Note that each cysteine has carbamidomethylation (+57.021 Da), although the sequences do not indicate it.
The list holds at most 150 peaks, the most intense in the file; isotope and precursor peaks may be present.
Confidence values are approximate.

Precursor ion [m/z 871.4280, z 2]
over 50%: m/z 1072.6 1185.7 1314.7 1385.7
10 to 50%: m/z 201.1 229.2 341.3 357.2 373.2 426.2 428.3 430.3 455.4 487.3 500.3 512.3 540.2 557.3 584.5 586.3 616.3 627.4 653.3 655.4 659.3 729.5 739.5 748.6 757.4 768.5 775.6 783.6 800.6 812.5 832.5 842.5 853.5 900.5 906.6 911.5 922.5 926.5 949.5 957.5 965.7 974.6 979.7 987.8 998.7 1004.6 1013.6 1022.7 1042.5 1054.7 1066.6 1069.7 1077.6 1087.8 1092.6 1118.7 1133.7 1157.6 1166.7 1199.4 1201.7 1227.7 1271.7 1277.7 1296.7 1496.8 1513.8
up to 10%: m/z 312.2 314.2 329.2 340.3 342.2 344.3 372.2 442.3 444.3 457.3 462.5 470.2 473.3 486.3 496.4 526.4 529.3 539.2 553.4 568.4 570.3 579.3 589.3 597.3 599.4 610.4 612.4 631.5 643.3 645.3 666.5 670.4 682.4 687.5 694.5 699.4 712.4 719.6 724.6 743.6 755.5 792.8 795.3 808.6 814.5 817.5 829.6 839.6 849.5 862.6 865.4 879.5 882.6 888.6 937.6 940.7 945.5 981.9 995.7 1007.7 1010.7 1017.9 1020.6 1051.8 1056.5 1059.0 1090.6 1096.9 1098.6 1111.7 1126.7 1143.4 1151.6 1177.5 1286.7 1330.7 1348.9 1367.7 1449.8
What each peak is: 201.1 a2 | 229.2 b2 | 329.2 a3 | 340.3 b3-NH3 | 357.2 b3 | 373.2 y3 | 428.3 b4 | 430.3 y4 | 470.2 y5-NH3 or y9-H2O(2+) | 487.3 y5 | 529.3 a5 | 539.2 b5-H2O | 557.3 b5 | 616.3 y6 | 653.3 b6-NH3 | 670.4 b6 | 712.4 y7-NH3 | 729.5 y7 | 757.4 a7 or y14(2+) | 842.5 y8 | 862.6 parent-H2O(2+) | 900.5 b8 | 957.5 y9 | 1072.6 y10 | 1126.7 b10 | 1185.7 y11 | 1296.7 y12-H2O | 1314.7 y12 | 1367.7 y13-H2O | 1385.7 y13 | 1496.8 y14-NH3 | 1513.8 y14
First choice: DLQAEIDDILEGGPEK (prob. 0.99)
PTMs: none
Molecular formula: C74H120N18O30
Calculated monoisotopic mass: 1740.8418 Da
Explained intensity: 41%
Cleavages seen: 12 of 15
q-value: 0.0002
Measured neutral mass: 1740.841 Da
Order not shown by the fragments: D1-L2, P14-K16

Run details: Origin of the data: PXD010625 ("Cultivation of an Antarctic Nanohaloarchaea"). Sample details: run type: fraction series; organism: Candidatus Nanohaloarchaeum antarcticus with Halorubrum lacusprofundi (enrichment co-culture); material: cells (whole cell protein extract); extract: SDS-PAGE gel slice, in-gel trypsin digest; fraction: gel slice 52-95 kDa. Proteolysis was carried out with trypsin. Measured on Orbitrap Fusion Lumos. Fragment masses are of low resolution, good to about 0.5 m/z.